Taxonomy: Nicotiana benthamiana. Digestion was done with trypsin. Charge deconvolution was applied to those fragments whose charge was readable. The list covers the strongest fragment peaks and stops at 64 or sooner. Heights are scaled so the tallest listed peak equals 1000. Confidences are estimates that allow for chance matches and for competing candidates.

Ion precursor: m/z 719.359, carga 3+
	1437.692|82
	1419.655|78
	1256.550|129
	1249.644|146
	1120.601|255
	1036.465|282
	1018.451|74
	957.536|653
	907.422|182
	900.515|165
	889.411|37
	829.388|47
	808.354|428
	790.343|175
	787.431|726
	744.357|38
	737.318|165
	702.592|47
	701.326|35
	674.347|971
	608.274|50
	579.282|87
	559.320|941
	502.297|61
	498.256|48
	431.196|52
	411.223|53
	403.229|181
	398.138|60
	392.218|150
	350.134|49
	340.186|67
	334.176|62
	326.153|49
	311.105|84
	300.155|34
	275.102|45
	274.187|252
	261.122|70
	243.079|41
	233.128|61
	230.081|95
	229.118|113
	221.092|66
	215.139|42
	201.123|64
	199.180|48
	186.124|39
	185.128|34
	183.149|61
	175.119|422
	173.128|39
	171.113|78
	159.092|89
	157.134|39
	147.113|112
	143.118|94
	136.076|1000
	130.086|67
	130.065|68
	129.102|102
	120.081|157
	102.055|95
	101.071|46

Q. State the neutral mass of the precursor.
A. From (m/z − 1.00728) × 3 we get 2155.055 Da.

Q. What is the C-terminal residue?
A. Residue: arginine (R).

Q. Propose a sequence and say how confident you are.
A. {"YM[Oxidation]SPIEAVEYGLIDGVIDR": 0.99}

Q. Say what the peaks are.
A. 136.076 -> imm. Y, 674.347 -> y6, 559.320 -> y5, 787.431 -> y7, 957.536 -> y9, 808.354 -> b7, 175.119 -> y1, 1036.465 -> b9, 1120.601 -> y10, 907.422 -> b8, 403.229 -> y3, 790.343 -> b7-H2O, 737.318 -> b6, 900.515 -> y8, 1249.644 -> y11, 1256.550 -> b11, 229.118 -> int(VE), 102.055 -> imm. E, 143.118 -> int(AV-CO), 311.105 -> b2, 171.113 -> int(AV), 1018.451 -> b9-H2O, 340.186 -> int(PIE), 221.092 -> int(YG), 201.123 -> int(VE-CO), 334.176 -> int(YGL), 502.297 -> y4, 398.138 -> b3, 411.223 -> int(PIEA), 431.196 -> b4-CH4SO, 608.274 -> b5, 350.134 -> int(EYG), 744.357 -> b7-CH4SO, 889.411 -> b8-H2O, 300.155 -> int(EAV)

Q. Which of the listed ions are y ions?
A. y1, y3, y4, y5, y6, y7, y8, y9, y10 and y11.